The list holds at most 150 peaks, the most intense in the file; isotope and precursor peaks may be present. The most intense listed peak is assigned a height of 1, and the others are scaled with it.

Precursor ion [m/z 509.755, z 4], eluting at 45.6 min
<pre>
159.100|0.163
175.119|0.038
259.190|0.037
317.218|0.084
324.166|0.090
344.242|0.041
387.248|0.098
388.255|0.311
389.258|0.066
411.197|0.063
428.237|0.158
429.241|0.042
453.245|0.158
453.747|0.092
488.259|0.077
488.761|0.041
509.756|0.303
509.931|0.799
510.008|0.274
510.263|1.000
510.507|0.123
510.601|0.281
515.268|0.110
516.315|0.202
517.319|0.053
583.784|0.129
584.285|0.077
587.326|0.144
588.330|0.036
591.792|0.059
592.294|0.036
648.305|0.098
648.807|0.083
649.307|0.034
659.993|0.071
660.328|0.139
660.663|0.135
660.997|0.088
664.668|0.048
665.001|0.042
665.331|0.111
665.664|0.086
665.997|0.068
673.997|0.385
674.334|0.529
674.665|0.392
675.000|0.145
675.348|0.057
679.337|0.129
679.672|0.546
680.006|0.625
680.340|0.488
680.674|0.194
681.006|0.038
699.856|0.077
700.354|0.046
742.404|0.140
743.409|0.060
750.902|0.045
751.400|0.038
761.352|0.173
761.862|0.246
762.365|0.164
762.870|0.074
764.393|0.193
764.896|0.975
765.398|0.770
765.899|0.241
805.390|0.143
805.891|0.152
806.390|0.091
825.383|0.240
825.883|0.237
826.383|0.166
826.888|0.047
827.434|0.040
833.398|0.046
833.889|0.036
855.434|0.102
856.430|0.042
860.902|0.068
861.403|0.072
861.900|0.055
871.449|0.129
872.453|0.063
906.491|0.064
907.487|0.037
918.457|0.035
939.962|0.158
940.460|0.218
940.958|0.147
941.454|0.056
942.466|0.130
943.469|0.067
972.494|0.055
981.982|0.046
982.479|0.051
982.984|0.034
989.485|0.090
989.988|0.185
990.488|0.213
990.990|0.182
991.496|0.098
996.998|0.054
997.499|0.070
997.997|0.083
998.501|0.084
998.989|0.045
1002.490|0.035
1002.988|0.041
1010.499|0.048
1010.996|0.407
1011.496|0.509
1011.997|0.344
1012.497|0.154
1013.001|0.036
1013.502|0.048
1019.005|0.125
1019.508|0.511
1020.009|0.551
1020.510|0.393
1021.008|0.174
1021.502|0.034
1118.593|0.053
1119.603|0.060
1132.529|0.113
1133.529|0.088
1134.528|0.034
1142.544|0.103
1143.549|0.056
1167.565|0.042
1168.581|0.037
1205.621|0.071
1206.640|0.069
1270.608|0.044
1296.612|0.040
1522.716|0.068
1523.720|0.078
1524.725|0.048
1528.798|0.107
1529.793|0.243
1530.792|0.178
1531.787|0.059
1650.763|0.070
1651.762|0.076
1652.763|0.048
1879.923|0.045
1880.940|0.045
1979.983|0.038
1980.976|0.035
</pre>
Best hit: LSVAQEPETC[Carbamidomethyl]RPHSTPAR
Estimated probability: 0.99
PTMs: carbamidomethylation on C10
Elemental formula: C84H138N28O29S
Bonds covered: 10 of 17
Neutral mass: 2034.991 Da
Assignments:
y1	175.119
y7	765.398
z1	159.100
z4	428.237
z5	515.268
z8(2+)	453.245
z10(2+)	583.784
z11(2+)	648.305
z13(2+)	761.352
z14(2+)	825.383
z15(2+)	860.902
c3	317.218
c4	388.255
c5	516.315
c7	742.404
c8	871.449
c9	972.494
c10	1132.529
c14(2+)	805.390
c17(2+)	939.962
z8+H	906.491
z10+H	1167.565
z11+H	1296.612
z14+H	1650.763
c4-H	387.248
p(4+)	509.756
p(3+)	679.337
c4+i	389.258
z4+i	429.241
z8(2+)+i	453.747
p(4+)+i	510.008
c5+i	517.319
z10(2+)+i	584.285
z11(2+)+i	648.807
z11(2+)+2i	649.307
c7+i	743.409
c14(2+)+i	805.891
c14(2+)+2i	806.390
z14(2+)+i	825.883
z14(2+)+2i	826.383
z14(2+)+3i	826.888
z15(2+)+i	861.403
z15(2+)+2i	861.900
c8+i	872.453
z8+H+i	907.487
c17(2+)+i	940.460
c17(2+)+2i	940.958
c17(2+)+3i	941.454
c10+i	1133.529
c10+2i	1134.528
z14+H+i	1651.762
z14+H+2i	1652.763

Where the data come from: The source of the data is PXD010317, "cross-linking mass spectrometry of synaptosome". Sample source (organism): Mus musculus. Conditions of this sample: run type: fraction series; strain: C57BL/6; material: hippocampus; extract: synaptosome fraction; treatment: DSSO cross-linking; fraction: SCX fraction 17. The protein sample was treated with trypsin for digestion. Fragmentation was carried out by ETD, with LTQ Orbitrap Elite as the instrument.